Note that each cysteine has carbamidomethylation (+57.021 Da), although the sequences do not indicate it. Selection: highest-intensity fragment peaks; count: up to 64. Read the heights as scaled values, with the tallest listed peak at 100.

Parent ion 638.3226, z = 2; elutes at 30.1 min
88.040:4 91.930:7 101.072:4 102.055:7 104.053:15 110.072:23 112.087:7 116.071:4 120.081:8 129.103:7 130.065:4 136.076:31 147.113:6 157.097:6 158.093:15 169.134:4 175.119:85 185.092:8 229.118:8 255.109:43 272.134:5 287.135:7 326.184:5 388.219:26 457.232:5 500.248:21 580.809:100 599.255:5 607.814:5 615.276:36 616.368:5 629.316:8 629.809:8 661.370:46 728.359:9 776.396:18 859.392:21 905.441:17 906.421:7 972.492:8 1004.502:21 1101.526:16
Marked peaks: 175.119 [y1 +R]; 661.370 [y5]; 776.396 [y6 +D]; 905.441 [y7 +E]; 1004.502 [y8 +V]; 580.809 [y9++ +R]; 272.134 [b2 +DR]; 500.248 [b4 +VE]; 615.276 [b5 +D]; 728.359 [b6 +L]; 859.392 [b7 +M]; 972.492 [b8 +L]; 1101.526 [b9 +E]; 158.093 [y1-NH3]; 287.135 [y2-NH3]; 255.109 [b2-NH3]; 88.040 [a1]; 629.316 [p-H2O++]; 629.809 [p-NH3++]; 229.118 [internal VE]; 457.232 [internal VEDL]; 102.055 [immonium E]; 104.053 [immonium M]; 112.087 [immonium R-NH3]
Candidate: DRVEDLMLER
Posterior probability: 99%
PTMs: none
Cleavages seen: 9 of 9
Measured neutral mass: 1274.631 Da

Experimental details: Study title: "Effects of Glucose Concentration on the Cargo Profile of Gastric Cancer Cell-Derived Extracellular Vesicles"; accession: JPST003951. Species: Mus musculus. The sample: strain: GAN-KP gastric cancer cells; material: extracellular vesicles from conditioned medium. Enzyme used for proteolysis: trypsin. MS used: Q Exactive.